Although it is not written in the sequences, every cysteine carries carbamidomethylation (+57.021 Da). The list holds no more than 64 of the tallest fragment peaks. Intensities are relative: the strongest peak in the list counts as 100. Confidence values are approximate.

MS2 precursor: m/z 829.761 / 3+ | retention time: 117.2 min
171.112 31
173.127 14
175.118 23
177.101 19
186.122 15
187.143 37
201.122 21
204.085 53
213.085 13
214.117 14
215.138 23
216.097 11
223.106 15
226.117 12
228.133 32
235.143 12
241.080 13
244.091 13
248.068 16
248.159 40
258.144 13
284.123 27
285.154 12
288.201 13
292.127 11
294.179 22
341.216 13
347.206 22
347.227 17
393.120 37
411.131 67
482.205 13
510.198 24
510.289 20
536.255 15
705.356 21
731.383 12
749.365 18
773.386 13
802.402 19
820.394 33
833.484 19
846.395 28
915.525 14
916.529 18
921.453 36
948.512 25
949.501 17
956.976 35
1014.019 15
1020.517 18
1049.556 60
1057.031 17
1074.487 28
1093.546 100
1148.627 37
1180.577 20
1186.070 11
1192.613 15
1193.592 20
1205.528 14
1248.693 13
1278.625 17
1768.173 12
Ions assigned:
248.159 y2+ +TK
347.227 y3+ +V
510.289 y4+ +Y
1093.546 y10+
1192.613 y11+ +V
921.453 y18++
956.976 y19++ +A
1057.031 y21++ +SI
171.112 b2+ +GL
228.133 b3+ +G
1278.625 b14-NH3+
214.117 internal-GGV
285.154 internal-AGGV
292.127 internal-GFS
Top candidate: GLGFSIAGGVGNQHVPGDNSIYVTK, probability 90%
Modified residues: none | Calculated monoisotopic mass: 2486.2554 Da | Explained intensity: 27% | Bonds covered: 10 of 24 | Residues the ladder does not order: G1-L2, S5-I6, G8-H14, P16-I21, T24-K25

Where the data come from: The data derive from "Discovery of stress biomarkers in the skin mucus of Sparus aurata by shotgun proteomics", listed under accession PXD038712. organism=Sparus aurata. The sample: material: skin mucus; treatment: hypoxia. The proteins were cleaved with trypsin. The experiment used Q Exactive as its mass spectrometer.